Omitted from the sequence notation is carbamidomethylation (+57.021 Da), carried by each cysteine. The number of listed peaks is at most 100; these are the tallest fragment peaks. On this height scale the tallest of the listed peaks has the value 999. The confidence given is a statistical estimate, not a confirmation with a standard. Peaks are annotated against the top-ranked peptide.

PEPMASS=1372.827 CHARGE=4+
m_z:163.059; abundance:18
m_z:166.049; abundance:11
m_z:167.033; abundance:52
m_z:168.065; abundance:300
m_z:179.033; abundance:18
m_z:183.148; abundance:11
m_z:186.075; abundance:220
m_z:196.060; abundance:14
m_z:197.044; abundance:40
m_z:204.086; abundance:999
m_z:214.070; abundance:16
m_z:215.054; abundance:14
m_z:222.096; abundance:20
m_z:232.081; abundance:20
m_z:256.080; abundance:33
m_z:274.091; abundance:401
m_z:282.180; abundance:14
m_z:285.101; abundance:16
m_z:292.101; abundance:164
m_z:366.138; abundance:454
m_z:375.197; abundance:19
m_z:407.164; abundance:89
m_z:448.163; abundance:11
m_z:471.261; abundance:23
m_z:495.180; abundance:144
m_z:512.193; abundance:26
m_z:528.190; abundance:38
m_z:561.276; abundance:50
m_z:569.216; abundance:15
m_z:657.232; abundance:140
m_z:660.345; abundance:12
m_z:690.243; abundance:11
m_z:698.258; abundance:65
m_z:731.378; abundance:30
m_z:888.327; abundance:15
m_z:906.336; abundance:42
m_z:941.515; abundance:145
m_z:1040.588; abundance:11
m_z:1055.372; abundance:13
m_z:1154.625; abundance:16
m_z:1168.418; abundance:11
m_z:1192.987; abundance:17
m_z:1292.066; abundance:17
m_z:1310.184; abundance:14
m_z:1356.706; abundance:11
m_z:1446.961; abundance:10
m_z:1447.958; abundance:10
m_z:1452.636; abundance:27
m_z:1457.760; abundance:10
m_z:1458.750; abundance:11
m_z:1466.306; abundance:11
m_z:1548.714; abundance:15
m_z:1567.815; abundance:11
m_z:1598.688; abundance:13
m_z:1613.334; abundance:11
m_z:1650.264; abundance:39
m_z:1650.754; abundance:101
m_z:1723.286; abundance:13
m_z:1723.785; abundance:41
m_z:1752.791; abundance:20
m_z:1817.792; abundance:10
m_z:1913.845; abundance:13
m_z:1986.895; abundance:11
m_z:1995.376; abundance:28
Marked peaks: 375.197 [y4], 561.276 [y5 +W], 660.345 [y6 +V], 731.378 [y7 +A], 941.515 [y9 +PI], 471.261 [y9(2+)], 1040.588 [y10 +V], 1154.625 [y11 +N], 1356.706 [y13 +AM], 1457.760 [y14 +T], 285.101 [b2 +M(ox)H], 448.163 [b3 +Y], 906.336 [b7], 888.327 [b7-H2O], 168.065 [HexNAc-2H2O], 186.075 [HexNAc-H2O], 204.086 [HexNAc], 274.091 [NeuAc-H2O], 292.101 [NeuAc], 366.138 [HexHexNAc], 512.193 [HexHexNAcFuc], 528.190 [Hex2HexNAc], 657.232 [HexHexNAcNeuAc], 1548.714 [Y0(2+)], 1650.264 [Y1(2+)], 1723.286 [Y1+Fuc(2+)], 1913.845 [Y4(2+)], 282.180 [int PIA], 1650.754 [Y1(2+) iso1], 1723.785 [Y1+Fuc(2+) iso1]
Assignment: M(ox)HYDQSQPPYYN(HexNAc5Hex4Fuc1NeuAc2)VTAMNVPIAVWNGGK
Match confidence: high
Next best: -
Molecular formula: C231H351N43O106S2; Theoretical neutral mass: 5487.2839 Da; Explained intensity: 80%; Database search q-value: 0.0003; Measured neutral mass: 5487.279 Da

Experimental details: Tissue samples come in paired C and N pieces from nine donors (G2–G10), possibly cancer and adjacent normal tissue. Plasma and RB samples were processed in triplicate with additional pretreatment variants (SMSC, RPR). Proteolytic enzyme: trypsin. MS/MS fragmentation: HCD.